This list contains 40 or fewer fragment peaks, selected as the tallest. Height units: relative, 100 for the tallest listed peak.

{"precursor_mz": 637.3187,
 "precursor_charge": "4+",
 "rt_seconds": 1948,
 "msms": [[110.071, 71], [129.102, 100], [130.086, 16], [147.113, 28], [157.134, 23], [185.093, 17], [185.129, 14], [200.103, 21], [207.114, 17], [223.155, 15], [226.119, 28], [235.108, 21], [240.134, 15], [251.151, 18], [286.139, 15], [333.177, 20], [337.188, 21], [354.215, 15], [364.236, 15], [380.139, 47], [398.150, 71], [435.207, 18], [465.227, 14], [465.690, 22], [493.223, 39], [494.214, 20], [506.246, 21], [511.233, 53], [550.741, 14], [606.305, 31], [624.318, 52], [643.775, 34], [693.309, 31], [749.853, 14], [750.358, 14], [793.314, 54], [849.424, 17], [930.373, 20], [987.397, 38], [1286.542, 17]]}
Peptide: EMHIIPQKAIVGEIGHGC(cam)NEGEK
Confidence: secure
Precursor mass error: +1.6 ppm
Matched intensity: 84%
Observed mass: 2545.246 Da
Residues the ladder does not order: E1-H3, P6-Q7, K8-A9, G12-E13, G17-E20, G21-E22
Labelled peaks: immonium H = 110.071, y1-H2O = 129.102, y1-NH3 = 130.086, y1 = 147.113, internal-AI-CO = 157.134, internal-AI = 185.129, internal-HI-CO = 223.155, internal-PQ = 226.119, internal-HI = 251.151, internal-VGE = 286.139, y3 = 333.177, internal-PQK = 354.215, internal-HII = 364.236, b3-H2O = 380.139, b3 = 398.150, y8 2+ = 465.690, b4-H2O = 493.223, b4 = 511.233, y10 2+ = 550.741, b5-H2O = 606.305, b5 = 624.318, y12 2+ = 643.775, y13 2+ = 693.309, y14 2+ = 749.853, y14 2+ iso1 = 750.358, y7 = 793.314, b7 = 849.424, y8 = 930.373, y9 = 987.397, y12 = 1286.542

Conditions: The sample: run type: standard. Acquired with HCD fragmentation. These are synthetic peptides, not a digest.